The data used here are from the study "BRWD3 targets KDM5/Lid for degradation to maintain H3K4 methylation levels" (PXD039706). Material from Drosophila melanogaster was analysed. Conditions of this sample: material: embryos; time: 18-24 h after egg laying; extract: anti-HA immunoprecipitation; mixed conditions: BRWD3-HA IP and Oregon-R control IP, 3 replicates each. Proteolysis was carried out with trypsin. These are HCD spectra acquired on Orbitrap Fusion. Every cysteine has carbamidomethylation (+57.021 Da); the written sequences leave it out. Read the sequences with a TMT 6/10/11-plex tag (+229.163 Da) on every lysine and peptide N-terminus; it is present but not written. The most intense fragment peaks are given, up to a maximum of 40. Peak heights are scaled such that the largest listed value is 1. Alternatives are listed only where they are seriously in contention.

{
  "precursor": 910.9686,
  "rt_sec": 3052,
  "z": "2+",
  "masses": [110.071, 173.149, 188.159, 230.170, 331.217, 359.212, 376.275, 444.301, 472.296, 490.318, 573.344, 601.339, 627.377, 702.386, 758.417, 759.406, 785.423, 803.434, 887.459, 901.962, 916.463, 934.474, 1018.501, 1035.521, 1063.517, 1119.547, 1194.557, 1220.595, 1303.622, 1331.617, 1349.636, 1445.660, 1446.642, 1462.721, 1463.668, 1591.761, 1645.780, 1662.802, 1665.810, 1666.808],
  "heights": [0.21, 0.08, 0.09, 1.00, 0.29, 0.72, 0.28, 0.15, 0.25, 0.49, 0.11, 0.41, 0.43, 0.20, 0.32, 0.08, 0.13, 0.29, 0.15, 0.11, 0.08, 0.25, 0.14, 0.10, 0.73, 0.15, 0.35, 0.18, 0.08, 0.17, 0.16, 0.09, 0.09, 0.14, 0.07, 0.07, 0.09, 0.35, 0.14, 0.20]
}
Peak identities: y1+ 376.275, y2+ 490.318, y3+ 627.377, y4+ 758.417, y5+ 887.459, y6+ 1018.501, y7+ 1119.547, y8+ 1220.595, y9+ 1349.636, y10+ 1462.721, b1+ 359.212, b2+ 472.296, b3+ 601.339, b4+ 702.386, b5+ 803.434, b6+ 934.474, b7+ 1063.517, b8+ 1194.557, b9+ 1331.617, b10+ 1445.660, b5-H2O+ 785.423, b6-H2O+ 916.463, a1+ 331.217, a2+ 444.301, a3+ 573.344, a7+ 1035.521, a9+ 1303.622, precursor-H2O++ 901.962, imm H 110.071, cleaved tag 230.170
Ranking:
  EIETTMEMHNK: almost certain
Modified residues: only the fixed ones
Chemical formula: C71[13C]8H131N17[15N]2O25S2
Theoretical neutral mass: 1819.9214 Da
Precursor mass error: +0.7 ppm
Intensity explained: 87%
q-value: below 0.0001
Neutral mass: 1819.923 Da